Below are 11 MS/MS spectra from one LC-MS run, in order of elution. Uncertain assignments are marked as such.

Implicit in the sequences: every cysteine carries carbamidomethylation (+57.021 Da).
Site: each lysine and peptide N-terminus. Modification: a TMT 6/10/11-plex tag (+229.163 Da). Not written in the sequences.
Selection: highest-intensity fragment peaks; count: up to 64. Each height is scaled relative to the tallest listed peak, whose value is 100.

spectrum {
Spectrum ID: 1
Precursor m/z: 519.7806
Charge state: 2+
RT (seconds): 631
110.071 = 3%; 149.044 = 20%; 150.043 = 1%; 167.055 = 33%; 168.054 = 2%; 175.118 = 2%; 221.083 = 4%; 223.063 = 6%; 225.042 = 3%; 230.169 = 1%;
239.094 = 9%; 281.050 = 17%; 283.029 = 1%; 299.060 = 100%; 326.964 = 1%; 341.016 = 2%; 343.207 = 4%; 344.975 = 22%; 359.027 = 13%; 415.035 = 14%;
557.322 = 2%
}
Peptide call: QNSFASR
ID confidence: 60%
Fragment ions:
175.118,y1
230.169,cleaved tag

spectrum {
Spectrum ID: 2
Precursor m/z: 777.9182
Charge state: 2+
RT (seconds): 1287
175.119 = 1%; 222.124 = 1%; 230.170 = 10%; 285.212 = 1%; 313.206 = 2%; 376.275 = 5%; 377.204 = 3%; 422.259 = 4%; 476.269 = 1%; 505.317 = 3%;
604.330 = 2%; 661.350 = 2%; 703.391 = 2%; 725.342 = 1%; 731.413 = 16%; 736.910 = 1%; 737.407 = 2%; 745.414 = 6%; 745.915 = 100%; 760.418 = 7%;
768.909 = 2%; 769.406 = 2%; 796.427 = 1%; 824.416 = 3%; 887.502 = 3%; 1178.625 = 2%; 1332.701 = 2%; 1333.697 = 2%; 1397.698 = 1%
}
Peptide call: M[Oxidation]YQGVPEEK
ID confidence: 99%
Fragment ions:
230.170,cleaved tag
376.275,y1
377.204,b1
476.269,b2-CH4SO
505.317,y2
604.330,b3-CH4SO
661.350,b4-CH4SO
725.342,b4
731.413,y4
745.915,p-CH4SO(2+)
760.418,b5-CH4SO
768.909,p-H2O(2+)
769.406,p-NH3(2+)
824.416,b5
887.502,y6
1178.625,y8

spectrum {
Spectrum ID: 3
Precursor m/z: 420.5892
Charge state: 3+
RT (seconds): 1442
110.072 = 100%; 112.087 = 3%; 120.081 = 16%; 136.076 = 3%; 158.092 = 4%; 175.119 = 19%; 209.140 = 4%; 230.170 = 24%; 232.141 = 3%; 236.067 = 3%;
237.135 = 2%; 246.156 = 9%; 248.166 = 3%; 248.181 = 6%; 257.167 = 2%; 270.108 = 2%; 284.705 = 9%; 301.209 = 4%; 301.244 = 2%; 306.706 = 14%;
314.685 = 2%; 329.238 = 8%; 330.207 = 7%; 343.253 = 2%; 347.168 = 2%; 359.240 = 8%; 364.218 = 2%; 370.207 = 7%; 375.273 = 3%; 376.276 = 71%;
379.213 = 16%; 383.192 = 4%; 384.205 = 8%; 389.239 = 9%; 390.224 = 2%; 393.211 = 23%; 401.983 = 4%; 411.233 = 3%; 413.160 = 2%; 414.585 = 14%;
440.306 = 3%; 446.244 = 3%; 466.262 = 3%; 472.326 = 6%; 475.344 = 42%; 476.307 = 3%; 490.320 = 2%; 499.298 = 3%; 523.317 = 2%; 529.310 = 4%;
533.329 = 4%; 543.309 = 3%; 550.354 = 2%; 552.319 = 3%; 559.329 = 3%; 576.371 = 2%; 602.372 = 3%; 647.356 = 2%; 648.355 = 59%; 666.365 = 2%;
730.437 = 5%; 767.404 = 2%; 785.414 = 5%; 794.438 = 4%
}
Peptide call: VFGDHVK
ID confidence: 99%
Fragment ions:
110.072,H immonium
120.081,F immonium
209.140,internal-HV-CO
230.170,cleaved tag
237.135,internal-HV
301.244,a1
306.706,y3(2+)
329.238,b1
364.218,y4(2+)
376.276,y1
384.205,b5-H2O(2+)
393.211,b5(2+)
414.585,p-H2O(3+)
466.262,y6(2+)
475.344,y2
476.307,b2
533.329,b3
648.355,b4
767.404,b5-H2O
785.414,b5

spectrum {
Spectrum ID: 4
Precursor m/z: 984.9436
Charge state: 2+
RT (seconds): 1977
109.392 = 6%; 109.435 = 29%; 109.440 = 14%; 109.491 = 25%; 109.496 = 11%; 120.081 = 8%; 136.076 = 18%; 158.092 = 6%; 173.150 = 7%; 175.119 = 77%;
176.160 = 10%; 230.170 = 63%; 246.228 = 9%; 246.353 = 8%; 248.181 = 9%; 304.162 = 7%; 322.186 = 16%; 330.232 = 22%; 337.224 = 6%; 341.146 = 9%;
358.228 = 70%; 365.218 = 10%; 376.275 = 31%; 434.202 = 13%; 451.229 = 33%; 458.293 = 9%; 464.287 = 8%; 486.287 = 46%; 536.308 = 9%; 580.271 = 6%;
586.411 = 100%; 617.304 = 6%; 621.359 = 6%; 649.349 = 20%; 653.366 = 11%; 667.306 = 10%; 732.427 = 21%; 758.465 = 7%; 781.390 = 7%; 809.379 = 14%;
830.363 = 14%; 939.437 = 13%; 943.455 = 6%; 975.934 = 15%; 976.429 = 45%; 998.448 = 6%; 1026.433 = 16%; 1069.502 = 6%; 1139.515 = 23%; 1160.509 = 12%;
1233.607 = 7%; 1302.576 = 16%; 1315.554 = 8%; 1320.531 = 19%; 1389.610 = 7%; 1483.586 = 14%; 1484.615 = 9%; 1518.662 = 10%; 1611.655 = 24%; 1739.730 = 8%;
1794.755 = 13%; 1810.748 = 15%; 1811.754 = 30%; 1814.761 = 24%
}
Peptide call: QQYCGCLYSEFER
ID confidence: 99%
Fragment ions:
120.081,F immonium
136.076,Y immonium
158.092,y1-NH3
175.119,y1
230.170,cleaved tag
304.162,y2
330.232,a1
358.228,b1
434.202,y3-NH3
451.229,y3
458.293,a2
486.287,b2
580.271,y4
621.359,a3
649.349,b3
667.306,y5
781.390,a4
809.379,b4
830.363,y6
943.455,y7
975.934,p-H2O(2+)
976.429,p-NH3(2+)
1026.433,b6
1139.515,b7
1160.509,y9
1302.576,b8
1320.531,y10
1389.610,b9
1483.586,y11
1518.662,b10
1611.655,y12
1794.755,b12

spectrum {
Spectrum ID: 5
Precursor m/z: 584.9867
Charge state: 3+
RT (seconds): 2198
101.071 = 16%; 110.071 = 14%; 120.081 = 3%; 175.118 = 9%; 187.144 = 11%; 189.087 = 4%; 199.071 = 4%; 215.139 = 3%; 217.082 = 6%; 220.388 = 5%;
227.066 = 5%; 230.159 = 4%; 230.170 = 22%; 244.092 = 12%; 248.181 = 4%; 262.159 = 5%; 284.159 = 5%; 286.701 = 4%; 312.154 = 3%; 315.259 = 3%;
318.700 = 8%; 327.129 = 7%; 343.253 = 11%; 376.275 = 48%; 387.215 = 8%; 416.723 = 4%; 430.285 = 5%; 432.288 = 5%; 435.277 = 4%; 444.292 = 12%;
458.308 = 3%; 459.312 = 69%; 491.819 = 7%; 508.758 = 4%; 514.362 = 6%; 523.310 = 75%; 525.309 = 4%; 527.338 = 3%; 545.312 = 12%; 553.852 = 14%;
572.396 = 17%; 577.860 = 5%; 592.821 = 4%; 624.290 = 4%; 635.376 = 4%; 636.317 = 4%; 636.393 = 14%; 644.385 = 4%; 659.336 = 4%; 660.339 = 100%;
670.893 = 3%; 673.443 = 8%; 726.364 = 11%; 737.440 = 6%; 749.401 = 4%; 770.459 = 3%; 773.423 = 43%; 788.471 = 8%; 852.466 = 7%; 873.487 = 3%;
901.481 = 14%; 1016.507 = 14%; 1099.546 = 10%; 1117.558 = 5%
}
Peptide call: ISDDLQDTIM[Oxidation]K
ID confidence: 99%
Fragment ions:
101.071,Q immonium
187.144,internal-TI-CO
189.087,internal-DT-CO
199.071,internal-DT-H2O
215.139,internal-TI
217.082,internal-DT
230.159,y2-CH4SO(2+)
230.170,cleaved tag
244.092,internal-QD
262.159,y2(2+)
286.701,y3-CH4SO(2+)
315.259,a1
318.700,y3(2+)
343.253,b1
376.275,y1
430.285,b2
459.312,y2-CH4SO
523.310,y2
545.312,b3
572.396,y3-CH4SO
636.393,y3
660.339,b4
673.443,y4-CH4SO
737.440,y4
773.423,b5
788.471,y5-CH4SO
852.466,y5
873.487,a6
901.481,b6
1016.507,b7
1099.546,b8-H2O
1117.558,b8

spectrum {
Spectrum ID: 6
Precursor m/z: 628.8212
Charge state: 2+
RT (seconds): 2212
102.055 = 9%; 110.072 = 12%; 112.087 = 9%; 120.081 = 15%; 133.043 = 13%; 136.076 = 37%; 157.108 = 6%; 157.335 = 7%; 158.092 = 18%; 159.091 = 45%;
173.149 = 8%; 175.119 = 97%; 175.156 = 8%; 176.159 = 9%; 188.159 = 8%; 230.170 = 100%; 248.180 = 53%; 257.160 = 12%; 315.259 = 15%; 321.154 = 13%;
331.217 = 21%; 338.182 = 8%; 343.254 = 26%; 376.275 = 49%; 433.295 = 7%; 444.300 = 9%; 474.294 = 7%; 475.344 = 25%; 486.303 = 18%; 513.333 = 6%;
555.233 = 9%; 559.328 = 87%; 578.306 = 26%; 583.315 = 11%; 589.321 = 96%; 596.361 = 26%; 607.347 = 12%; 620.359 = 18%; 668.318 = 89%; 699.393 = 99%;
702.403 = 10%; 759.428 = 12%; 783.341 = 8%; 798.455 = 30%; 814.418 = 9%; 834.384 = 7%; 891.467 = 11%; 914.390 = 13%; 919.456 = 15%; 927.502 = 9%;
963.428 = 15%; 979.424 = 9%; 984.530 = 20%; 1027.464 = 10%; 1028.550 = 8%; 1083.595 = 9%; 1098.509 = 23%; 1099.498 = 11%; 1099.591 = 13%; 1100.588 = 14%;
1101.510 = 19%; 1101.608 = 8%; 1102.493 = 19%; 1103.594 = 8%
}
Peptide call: LMDIGCYR
ID confidence: 99%
Fragment ions:
112.087,R-NH3 immonium
133.043,C(cam) immonium
136.076,Y immonium
157.108,y1-H2O
158.092,y1-NH3
175.119,y1
230.170,cleaved tag
315.259,a1
321.154,y2-NH3
338.182,y2
343.254,b1
474.294,b2
555.233,y4
589.321,b3
668.318,y5
702.403,b4
759.428,b5
783.341,y6
891.467,a6
914.390,y7
919.456,b6
Another precursor seems to contribute: TLDAPAWVR/2 at m/z 629.36, with b2 444.300, b3 559.328, y6 699.393, b6 798.455, y7 814.418, y8 927.502, b7 984.530, b8 1083.595

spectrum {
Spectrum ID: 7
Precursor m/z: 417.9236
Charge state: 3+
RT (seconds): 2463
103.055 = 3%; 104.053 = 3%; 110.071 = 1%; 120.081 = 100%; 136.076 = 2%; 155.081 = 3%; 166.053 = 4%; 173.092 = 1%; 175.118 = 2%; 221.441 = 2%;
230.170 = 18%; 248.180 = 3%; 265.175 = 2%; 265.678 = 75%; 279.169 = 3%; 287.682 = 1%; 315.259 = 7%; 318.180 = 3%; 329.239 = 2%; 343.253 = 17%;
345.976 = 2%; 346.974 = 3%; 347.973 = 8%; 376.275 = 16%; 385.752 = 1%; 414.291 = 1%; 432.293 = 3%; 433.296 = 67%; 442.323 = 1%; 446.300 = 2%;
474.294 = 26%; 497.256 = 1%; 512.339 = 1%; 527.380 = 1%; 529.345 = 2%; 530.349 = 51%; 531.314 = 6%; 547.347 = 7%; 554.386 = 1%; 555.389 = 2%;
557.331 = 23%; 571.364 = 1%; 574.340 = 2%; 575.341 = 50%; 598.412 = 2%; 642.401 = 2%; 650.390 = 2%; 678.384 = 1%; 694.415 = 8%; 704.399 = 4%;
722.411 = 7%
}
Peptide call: IMTFPGK
ID confidence: 99%
Fragment ions:
104.053,M immonium
120.081,F immonium
155.081,internal-PG
230.170,cleaved tag
265.678,y3(2+)
315.259,a1
343.253,b1
376.275,y1
433.296,y2
446.300,a2
474.294,b2
512.339,y3-H2O
530.349,y3
547.347,a3
557.331,b3-H2O
575.341,b3
694.415,a4
704.399,b4-H2O
722.411,b4

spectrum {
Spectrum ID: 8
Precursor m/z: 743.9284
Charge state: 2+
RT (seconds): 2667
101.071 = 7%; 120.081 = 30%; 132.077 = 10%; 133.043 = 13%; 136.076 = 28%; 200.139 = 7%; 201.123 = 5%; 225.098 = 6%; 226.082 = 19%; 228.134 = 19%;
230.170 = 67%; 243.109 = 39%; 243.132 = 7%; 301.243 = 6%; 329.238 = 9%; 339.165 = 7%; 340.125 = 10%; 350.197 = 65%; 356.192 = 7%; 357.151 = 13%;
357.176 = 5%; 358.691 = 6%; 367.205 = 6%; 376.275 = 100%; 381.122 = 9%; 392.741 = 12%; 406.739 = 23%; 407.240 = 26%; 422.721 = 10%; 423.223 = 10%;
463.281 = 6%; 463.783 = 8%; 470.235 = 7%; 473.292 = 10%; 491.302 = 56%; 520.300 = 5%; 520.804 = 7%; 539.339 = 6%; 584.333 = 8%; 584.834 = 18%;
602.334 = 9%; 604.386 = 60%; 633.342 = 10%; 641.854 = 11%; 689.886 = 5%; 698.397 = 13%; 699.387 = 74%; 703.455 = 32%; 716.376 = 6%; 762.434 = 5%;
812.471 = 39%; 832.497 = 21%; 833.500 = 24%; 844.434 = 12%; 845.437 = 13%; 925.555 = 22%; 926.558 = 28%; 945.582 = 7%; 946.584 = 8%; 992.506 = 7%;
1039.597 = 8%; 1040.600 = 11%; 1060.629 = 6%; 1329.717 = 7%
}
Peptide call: VNTFAWYK
ID confidence: 98%
Fragment ions:
120.081,F immonium
136.076,Y immonium
230.170,cleaved tag
301.243,a1
329.238,b1
376.275,y1
539.339,y2
762.434,b5

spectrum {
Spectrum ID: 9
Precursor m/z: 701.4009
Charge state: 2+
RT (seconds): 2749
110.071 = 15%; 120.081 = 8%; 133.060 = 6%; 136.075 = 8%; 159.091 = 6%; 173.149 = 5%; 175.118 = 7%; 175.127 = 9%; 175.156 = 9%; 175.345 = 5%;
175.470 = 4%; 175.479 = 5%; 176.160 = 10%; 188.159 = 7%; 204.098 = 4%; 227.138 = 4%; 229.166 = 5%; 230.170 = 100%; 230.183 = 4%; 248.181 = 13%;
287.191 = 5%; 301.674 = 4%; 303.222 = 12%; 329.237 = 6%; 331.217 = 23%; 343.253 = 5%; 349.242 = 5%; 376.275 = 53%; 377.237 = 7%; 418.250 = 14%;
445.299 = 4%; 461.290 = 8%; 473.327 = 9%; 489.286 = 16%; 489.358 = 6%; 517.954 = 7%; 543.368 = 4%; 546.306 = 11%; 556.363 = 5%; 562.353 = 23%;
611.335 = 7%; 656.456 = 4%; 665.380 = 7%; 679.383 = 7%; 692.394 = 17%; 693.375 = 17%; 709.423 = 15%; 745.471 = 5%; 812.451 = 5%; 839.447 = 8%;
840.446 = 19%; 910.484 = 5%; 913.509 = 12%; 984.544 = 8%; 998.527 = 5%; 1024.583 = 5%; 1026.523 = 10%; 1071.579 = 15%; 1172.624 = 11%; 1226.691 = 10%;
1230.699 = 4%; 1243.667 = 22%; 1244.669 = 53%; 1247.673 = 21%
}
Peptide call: TSAGFFWK
ID confidence: 99%
Fragment ions:
120.081,F immonium
159.091,W immonium
230.170,cleaved tag
303.222,a1
331.217,b1
376.275,y1
418.250,b2
461.290,a3
489.286,b3
546.306,b4
562.353,y2
665.380,a5
692.394,p-H2O(2+)
693.375,b5
709.423,y3
812.451,a6
840.446,b6
913.509,y5
984.544,y6
998.527,a7
1026.523,b7
1071.579,y7

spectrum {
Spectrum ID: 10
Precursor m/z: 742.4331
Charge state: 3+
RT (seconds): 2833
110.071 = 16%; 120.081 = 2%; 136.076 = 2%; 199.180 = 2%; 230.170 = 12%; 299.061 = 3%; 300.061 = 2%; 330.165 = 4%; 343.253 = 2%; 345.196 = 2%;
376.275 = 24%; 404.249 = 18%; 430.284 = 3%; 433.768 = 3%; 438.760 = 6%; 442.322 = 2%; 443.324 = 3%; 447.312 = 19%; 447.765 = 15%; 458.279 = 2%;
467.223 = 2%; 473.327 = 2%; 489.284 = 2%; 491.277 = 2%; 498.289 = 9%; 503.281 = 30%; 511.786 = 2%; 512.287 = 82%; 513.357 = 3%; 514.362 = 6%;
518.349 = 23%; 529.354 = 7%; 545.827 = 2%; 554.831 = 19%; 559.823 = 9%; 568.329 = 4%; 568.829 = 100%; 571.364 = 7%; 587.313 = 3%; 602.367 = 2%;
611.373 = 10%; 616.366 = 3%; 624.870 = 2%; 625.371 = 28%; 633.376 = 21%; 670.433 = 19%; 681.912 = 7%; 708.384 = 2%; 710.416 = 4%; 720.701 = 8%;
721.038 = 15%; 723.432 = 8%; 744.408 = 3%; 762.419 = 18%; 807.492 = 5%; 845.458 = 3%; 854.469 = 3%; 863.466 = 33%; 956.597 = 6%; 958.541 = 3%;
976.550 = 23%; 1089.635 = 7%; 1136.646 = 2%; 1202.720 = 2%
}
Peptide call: DILVHSELILTEDAAK
ID confidence: 99%
Fragment ions:
110.071,H immonium
230.170,cleaved tag
330.165,internal-SEL
345.196,b1
376.275,y1
404.249,b5(2+)
430.284,a2
438.760,b6-H2O(2+)
447.312,y2
447.765,b6(2+)
458.279,b2
467.223,internal-HSEL
503.281,b7-H2O(2+)
512.287,b7(2+)
518.349,y3
559.823,b8-H2O(2+)
568.829,b8(2+)
571.364,b3
616.366,b9-H2O(2+)
625.371,b9(2+)
633.376,y4
670.433,b4
681.912,b10(2+)
723.432,b11-H2O(2+)
744.408,y5-H2O
762.419,y5
807.492,b5
845.458,y6-H2O
854.469,b13(2+)
863.466,y6
958.541,y7-H2O
976.550,y7
1089.635,y8
1136.646,b8
1202.720,y9

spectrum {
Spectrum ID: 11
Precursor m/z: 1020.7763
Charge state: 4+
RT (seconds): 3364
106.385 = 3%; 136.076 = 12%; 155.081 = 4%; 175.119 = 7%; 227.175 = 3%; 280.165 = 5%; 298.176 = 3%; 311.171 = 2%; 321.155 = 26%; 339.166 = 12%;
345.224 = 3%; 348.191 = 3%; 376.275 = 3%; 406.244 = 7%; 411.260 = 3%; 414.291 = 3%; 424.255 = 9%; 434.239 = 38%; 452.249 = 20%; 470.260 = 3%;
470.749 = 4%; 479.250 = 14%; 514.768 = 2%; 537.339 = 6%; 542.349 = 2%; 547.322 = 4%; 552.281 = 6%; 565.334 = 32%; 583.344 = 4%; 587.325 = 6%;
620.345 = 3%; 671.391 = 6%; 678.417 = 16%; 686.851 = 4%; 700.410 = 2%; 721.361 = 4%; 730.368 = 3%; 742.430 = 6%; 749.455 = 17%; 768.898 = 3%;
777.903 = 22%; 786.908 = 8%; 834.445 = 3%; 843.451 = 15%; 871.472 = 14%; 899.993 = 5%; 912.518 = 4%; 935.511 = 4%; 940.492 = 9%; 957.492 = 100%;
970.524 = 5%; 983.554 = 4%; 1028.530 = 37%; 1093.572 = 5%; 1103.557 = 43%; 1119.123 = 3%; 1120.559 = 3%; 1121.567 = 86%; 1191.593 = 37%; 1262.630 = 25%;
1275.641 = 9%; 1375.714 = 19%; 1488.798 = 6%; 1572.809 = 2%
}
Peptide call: AQIENTGNTLDLPEGPATWVPASDEAGLLAQAEDK
ID confidence: 60%
Fragment ions:
376.275,y1
542.349,b3
620.345,y3
671.391,b4
Another precursor seems to contribute: AIQEAESYPGPSLIIAYAPCINQGIR/3 at m/z 1020.87, with y1 175.119, y3 345.224, b2 414.291, y5 587.325, y6 700.410, b5 742.430, b6 871.472, y8 957.492, y9 1028.530, b8 1121.567, y10 1191.593, y11 1262.630, b10 1275.641, y12 1375.714, y13 1488.798, b13 1572.809

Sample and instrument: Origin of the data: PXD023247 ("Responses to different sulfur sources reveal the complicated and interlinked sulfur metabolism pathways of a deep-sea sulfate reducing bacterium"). Sampled organism(s): Oceanidesulfovibrio marinus. The sample: run type: fraction series; strain: CS1; material: cells. The digesting enzyme was trypsin. Acquisition details: instrument Q Exactive Plus, fragmentation HCD.